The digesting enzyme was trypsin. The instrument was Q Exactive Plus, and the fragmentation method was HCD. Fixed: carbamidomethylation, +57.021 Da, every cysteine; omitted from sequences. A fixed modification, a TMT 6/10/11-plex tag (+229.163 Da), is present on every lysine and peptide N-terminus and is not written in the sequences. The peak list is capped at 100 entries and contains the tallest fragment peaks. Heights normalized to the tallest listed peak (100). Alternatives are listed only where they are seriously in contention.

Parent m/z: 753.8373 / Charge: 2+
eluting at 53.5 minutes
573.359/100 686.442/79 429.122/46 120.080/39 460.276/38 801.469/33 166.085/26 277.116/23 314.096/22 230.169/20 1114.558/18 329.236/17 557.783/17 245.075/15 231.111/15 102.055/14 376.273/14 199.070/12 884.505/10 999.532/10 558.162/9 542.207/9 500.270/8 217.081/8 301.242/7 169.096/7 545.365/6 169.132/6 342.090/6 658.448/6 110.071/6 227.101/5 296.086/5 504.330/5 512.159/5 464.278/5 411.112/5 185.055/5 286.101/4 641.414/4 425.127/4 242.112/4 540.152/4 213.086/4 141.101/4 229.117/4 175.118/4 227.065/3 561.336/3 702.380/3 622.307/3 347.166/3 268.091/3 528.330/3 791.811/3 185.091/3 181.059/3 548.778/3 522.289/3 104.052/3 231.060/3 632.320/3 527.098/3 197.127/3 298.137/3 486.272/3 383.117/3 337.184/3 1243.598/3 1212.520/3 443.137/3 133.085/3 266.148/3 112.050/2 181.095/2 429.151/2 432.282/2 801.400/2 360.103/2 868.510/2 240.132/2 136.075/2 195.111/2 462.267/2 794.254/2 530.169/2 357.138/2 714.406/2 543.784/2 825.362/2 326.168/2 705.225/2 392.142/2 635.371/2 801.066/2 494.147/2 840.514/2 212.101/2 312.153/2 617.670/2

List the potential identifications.
VMLIDT[+79.9663]DDEF [99%]

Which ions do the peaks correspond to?
573.359 -> b3+; 686.442 -> b4+; 120.080 -> F immonium; 460.276 -> b2+; 801.469 -> b5+; 166.085 -> y1+; 277.116 -> y2-H2O+; 230.169 -> cleaved tag; 1114.558 -> b8-H3PO4+; 329.236 -> b1+; 245.075 -> internal DE; 102.055 -> E immonium; 884.505 -> b6-H3PO4+; 999.532 -> b7-H3PO4+; 217.081 -> internal DE-CO; 301.242 -> a1+; 545.365 -> a3+; 342.090 -> internal DDE-H2O; 658.448 -> a4+; 229.117 -> internal ID; 227.065 -> internal DE-H2O; 104.052 -> M immonium; 231.060 -> internal DD; 527.098 -> internal DT[+79.9663]DD; 1243.598 -> b9-H3PO4+; 432.282 -> a2+; 360.103 -> internal DDE; 392.142 -> y3-H2O+